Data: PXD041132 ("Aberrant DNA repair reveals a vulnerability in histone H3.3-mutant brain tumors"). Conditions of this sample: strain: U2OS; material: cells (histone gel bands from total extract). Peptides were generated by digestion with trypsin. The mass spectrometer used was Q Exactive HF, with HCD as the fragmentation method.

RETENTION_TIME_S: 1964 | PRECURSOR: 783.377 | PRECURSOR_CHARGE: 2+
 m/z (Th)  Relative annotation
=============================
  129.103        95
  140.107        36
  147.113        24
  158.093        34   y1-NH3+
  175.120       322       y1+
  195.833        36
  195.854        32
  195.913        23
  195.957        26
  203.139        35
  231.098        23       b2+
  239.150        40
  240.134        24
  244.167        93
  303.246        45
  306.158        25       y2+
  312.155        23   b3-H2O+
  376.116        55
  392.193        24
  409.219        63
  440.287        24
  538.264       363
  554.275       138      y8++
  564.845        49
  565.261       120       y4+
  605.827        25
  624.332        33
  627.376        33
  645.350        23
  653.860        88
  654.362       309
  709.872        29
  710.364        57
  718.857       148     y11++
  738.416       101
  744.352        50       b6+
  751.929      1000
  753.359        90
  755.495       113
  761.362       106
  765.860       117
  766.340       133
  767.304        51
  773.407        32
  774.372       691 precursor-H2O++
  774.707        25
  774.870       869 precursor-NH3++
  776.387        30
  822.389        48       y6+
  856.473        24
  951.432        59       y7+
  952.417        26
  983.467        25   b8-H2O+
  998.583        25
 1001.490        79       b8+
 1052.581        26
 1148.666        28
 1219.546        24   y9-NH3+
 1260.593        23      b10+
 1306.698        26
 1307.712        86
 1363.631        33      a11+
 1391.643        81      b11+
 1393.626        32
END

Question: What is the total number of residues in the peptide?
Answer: Residue count: 12.

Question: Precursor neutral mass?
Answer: 1564.739 Da [(m/z − 1.00728) × 2].

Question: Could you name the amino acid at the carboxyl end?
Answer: Arginine, symbol R.

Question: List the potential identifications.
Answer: {"ETVEREKEQMMR": "99%"}

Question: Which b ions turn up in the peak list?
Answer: b2, b6, b8, b10 and b11.

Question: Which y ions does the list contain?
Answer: y1, y2, y4, y6, y7, y8 and y11.